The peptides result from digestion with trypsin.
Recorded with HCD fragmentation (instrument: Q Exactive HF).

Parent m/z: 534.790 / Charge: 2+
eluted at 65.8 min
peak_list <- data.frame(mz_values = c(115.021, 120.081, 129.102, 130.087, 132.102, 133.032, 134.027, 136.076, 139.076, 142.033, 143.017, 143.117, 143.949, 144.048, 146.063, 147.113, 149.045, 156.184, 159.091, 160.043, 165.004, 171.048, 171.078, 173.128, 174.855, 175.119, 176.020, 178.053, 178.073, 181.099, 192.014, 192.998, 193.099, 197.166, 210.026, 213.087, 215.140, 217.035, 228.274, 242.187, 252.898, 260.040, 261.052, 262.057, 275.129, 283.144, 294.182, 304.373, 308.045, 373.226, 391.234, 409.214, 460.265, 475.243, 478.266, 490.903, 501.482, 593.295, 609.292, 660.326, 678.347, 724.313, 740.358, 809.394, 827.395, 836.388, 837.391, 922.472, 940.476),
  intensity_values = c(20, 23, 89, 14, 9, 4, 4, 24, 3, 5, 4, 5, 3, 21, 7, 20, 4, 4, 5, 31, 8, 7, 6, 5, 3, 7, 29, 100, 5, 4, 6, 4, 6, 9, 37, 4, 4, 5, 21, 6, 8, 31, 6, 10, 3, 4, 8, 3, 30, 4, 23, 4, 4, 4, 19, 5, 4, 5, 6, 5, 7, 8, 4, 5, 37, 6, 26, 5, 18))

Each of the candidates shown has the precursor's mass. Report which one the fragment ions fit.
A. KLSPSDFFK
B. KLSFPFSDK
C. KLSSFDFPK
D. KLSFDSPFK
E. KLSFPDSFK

Answer: D

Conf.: confident
Fragment assignments: 120.081 imm(F), 129.102 y1-H2O+, 130.087 y1-NH3+, 147.113 y1+, 242.187 b2+, 294.182 y2+, 373.226 y3-H2O+, 391.234 y3+, 478.266 y4+, 593.295 y5+, 660.326 b6-H2O+, 678.347 b6+, 740.358 y6+, 809.394 y7-H2O+, 827.395 y7+, 922.472 b8+, 940.476 y8+